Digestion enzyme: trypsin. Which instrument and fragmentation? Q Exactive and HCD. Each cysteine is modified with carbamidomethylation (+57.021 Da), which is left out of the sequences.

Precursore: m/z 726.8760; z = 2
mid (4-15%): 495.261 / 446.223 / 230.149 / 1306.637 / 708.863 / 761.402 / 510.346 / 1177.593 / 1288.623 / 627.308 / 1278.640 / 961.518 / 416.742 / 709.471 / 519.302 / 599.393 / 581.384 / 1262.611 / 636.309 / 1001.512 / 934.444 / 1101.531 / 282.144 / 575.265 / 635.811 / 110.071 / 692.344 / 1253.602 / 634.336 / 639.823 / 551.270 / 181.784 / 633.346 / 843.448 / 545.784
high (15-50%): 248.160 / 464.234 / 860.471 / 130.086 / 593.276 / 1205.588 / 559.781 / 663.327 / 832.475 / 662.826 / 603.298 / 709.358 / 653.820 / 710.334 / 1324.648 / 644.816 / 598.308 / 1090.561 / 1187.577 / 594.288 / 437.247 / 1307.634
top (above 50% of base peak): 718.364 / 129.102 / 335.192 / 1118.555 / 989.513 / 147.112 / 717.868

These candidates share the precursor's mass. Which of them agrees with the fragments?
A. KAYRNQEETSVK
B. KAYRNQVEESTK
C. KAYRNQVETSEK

Answer: B (KAYRNQVEESTK). How many b and y ions match? 14 for A, 23 for B and 20 for C.

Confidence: 99%
Fragment annotation: precursor-NH3++ = 718.364, y_1-H2O = 129.102, y_3 = 335.192, b_9 = 1118.555, b_8 = 989.513, y_1 = 147.112, precursor-H2O++ = 717.868, y_2 = 248.160, y_4 = 464.234, b_7 = 860.471, y_1-NH3 = 130.086, y_5 = 593.276, b_10 = 1205.588, b_9++ = 559.781, y_11++ 13C = 663.327, a_7 = 832.475, y_11++ = 662.826, b_10++ = 603.298, b_11++ = 653.820, y_11 = 1324.648, b_11-H2O++ = 644.816, a_9 = 1090.561, b_10-H2O = 1187.577, b_10-H2O++ = 594.288, b_11 13C = 1307.634, b_8++ = 495.261, y_4-H2O = 446.223, y_2-H2O = 230.149, b_11 = 1306.637, b_6 = 761.402, a_10 = 1177.593, b_11-H2O = 1288.623, y_10++ = 627.308, a_11 = 1278.640, a_8 = 961.518, b_4 = 519.302, y_8 = 934.444, b_9-NH3 = 1101.531, y_5-H2O = 575.265, y_6 = 692.344, y_10 = 1253.602, b_9-NH3++ = 551.270, b_5 = 633.346, b_7-NH3 = 843.448